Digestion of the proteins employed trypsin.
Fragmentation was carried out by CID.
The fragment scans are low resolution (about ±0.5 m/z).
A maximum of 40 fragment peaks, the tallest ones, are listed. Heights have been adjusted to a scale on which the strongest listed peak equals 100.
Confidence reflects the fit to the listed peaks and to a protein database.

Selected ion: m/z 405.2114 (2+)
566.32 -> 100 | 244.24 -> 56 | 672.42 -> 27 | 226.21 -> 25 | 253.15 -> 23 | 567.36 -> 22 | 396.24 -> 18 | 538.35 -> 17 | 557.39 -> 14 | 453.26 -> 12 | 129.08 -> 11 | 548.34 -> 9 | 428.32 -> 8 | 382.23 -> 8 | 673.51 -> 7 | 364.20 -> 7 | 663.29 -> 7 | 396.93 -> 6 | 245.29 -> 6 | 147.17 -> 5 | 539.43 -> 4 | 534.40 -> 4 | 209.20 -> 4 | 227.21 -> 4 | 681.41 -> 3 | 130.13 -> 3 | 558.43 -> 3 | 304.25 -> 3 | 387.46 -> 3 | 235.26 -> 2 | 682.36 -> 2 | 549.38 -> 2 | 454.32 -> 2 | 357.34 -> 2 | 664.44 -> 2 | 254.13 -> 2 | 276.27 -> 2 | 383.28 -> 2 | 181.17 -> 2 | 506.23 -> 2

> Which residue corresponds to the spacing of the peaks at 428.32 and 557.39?
Spacing 129.07 -> glutamate (E), residue mass 129.04.

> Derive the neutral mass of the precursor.
That works out to 808.408 Da: (m/z − 1.00728) × 2.

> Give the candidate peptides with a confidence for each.
HDEALPK
ID confidence: 0.99
Other candidates: none close

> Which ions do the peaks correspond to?
129.08: y1-H2O | 147.17: y1 | 226.21: y2-H2O | 235.26: b2-H2O | 244.24: y2 | 253.15: b2 | 357.34: y3 | 364.20: b3-H2O | 382.23: b3 | 383.28: b3 isotope | 396.24: parent-H2O++ | 428.32: y4 | 453.26: b4 | 454.32: b4 isotope | 538.35: a5 | 548.34: b5-H2O | 549.38: b5-H2O isotope | 557.39: y5 | 558.43: y5 isotope | 566.32: b5 | 567.36: b5 isotope | 663.29: b6 | 664.44: b6 isotope | 672.42: y6 | 673.51: y6 isotope

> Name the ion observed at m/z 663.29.
Ion: b6. m/z: 663.29. Corresponds to the first 6 residues (HDEALP), charge 1+.